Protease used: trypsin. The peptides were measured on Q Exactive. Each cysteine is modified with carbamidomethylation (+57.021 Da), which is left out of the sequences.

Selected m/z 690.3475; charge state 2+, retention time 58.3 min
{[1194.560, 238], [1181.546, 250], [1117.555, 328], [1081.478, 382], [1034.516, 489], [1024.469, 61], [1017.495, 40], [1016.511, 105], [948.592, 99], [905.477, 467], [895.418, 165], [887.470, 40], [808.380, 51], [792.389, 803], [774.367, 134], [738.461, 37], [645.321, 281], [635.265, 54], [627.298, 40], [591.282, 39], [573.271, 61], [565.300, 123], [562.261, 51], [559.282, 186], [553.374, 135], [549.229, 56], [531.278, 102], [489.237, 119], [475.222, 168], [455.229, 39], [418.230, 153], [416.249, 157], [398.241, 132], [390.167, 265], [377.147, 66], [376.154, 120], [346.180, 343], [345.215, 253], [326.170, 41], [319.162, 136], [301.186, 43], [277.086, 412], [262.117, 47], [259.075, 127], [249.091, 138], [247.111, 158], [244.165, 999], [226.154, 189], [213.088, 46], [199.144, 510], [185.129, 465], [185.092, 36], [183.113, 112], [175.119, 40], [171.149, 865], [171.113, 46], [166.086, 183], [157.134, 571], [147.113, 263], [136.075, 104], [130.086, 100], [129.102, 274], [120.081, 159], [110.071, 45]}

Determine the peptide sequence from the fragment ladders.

The precursor sits at m/z 690.3475 with charge 2+, so the neutral mass is 1378.680 Da.

Start at 19.018 (water plus a proton) and follow the y series from the C-terminus:
y1 147.113: +128.095 = K
y2 244.165: +97.052 = P
y3 345.215: +101.050 = T
y4 416.249: +71.034 = A
y5 531.278: +115.029 = D
y6 645.321: +114.043 = N
y7 792.389: +147.068 = F
y8 905.477: +113.088 = L/I
y9 1034.516: +129.039 = E
y10 1181.546: +147.030 = M(+15.99)
Remaining mass between the last y ion and MH+: 198.14 = a gap consistent with V + V

b ions, from the N-terminus, starting at a proton (1.007):
b2 199.144: +198.137 = a gap consistent with V + V
b3 346.180: +147.036 = M(+15.99)
b4 475.222: +129.042 = E

Reading, N- to C-terminus: (198.137 Da)M[Oxidation]ELFNDATPK (unresolved stretches are given as masses). L = Leu or Ile.

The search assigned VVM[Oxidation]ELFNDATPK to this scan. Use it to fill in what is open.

Gap 198.137 -> VV (198.137)
The whole peptide comes to 1378.680 Da, against 1378.680 measured.

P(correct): 99%
Marked peaks: imm F = 120.081, y1-H2O = 129.102, y1-NH3 = 130.086, y1 = 147.113, a2 = 171.149, b2 = 199.144, y2-H2O = 226.154, y2 = 244.165, int(VM[Oxidation]) = 247.111, int(M[Oxidation]E-CO) = 249.091, int(M[Oxidation]E-H2O) = 259.075, int(FN) = 262.117, int(M[Oxidation]E) = 277.086, y3 = 345.215, b3 = 346.180, int(VM[Oxidation]E) = 376.154, int(FND) = 377.147, int(M[Oxidation]EL) = 390.167, y4-H2O = 398.241, y4 = 416.249, b4 = 475.222, int(VM[Oxidation]EL) = 489.237, y5 = 531.278, y10-CH4SO++ = 559.282, y10++ = 591.282, y6 = 645.321, y7 = 792.389, y8-H2O = 887.470, y8 = 905.477, y9-H2O = 1016.511, y9-NH3 = 1017.495, y9 = 1034.516, y10-CH4SO = 1117.555, y10 = 1181.546